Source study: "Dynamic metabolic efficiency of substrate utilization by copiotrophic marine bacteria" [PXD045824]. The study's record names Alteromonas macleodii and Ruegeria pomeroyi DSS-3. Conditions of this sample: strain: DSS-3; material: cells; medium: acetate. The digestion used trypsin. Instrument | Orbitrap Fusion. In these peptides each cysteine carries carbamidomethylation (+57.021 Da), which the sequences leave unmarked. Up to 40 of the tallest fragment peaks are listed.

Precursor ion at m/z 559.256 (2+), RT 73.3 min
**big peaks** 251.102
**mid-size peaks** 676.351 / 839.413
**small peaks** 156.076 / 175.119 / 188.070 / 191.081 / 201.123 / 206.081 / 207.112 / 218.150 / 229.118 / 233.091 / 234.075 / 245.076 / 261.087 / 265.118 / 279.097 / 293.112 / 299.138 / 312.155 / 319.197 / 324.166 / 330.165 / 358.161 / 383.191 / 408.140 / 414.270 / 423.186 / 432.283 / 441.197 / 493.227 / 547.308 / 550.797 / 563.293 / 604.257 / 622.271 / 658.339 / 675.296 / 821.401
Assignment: DYYEDLTAK
P(correct): 99%
Runners-up: none
Calculated mass: 1116.4975 Da; Matched intensity: 82%; Backbone bonds with an ion: 6 of 8; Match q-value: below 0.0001; Protein match: NADH:ubiquinone oxidoreductase 41 kD complex I subunit (nuoE, Q5LPR9); Residues: 152-160; Taxon: Ruegeria pomeroyi; Order not fixed by the main ion series: D1-Y2, A8-K9
Peaks accounted for: 201.123 = y2-NH3; 218.150 = y2; 229.118 = int. DL; 245.076 = int. ED; 251.102 = a2; 261.087 = b2-H2O; 265.118 = int. YE-CO; 279.097 = b2; 293.112 = int. YE; 319.197 = y3; 330.165 = y6-NH3++; 358.161 = int. EDL; 408.140 = int. YED; 414.270 = y4-H2O; 432.283 = y4; 493.227 = y8-NH3++; 547.308 = y5; 658.339 = y6-H2O; 676.351 = y6; 821.401 = y7-H2O; 839.413 = y7